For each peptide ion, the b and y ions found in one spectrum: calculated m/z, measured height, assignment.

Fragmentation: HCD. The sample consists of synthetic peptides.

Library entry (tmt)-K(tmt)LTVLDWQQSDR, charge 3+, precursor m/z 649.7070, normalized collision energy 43
175.119, 88 <y(1)+>
290.146, 5 <y(2)+>
294.218, 36 <b(1)++>
350.760, 31 <b(2)++>
377.178, 11 <y(3)+>
401.284, 81 <b(3)++>
450.818, 34 <b(4)++>
505.237, 10 <y(4)+>
507.360, 17 <b(5)++>
564.873, 100 <b(6)++>
587.428, 11 <b(1)+>
633.295, 9 <y(5)+>
657.913, 6 <b(7)++>
700.512, 4 <b(2)+>
721.942, 4 <b(8)++>
801.560, 6 <b(3)+>
819.374, 53 <y(6)+>
887.001, 2 <b(11)++>
900.628, 5 <b(4)+>
934.401, 10 <y(7)+>
1047.485, 9 <y(8)+>
1128.739, 8 <b(6)+>
1146.554, 3 <y(9)+>
1247.601, 5 <y(10)+>
1360.686, 4 <y(11)+>

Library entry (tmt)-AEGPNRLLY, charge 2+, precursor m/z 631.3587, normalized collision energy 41
182.081, 10 <y(1)+>
295.165, 10 <y(2)+>
301.207, 36 <b(1)+>
427.738, 48 <b(6)++>
430.250, 62 <b(2)+>
484.280, 6 <b(7)++>
487.271, 100 <b(3)+>
540.822, 10 <b(8)++>
564.350, 9 <y(4)+>
698.367, 31 <b(5)+>
775.446, 9 <y(6)+>
832.468, 88 <y(7)+>
961.510, 15 <y(8)+>

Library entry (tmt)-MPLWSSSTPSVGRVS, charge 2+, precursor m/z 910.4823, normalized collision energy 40
205.118, 2 <y(2)+>
361.211, 100 <b(1)+>
418.241, 7 <y(4)+>
458.263, 16 <b(2)+>
571.348, 27 <b(3)+>
604.341, 3 <y(6)+>
701.394, 26 <y(7)+>
757.427, 11 <b(4)+>
802.442, 5 <y(8)+>
808.427, 4 <b(13)++>
844.459, 6 <b(5)+>
889.474, 7 <y(9)+>
931.491, 4 <b(6)+>
976.506, 9 <y(10)+>
1018.523, 4 <b(7)+>
1063.538, 19 <y(11)+>
1119.571, 3 <b(8)+>
1249.617, 11 <y(12)+>
1362.701, 3 <y(13)+>
1459.745, 22 <b(12)+>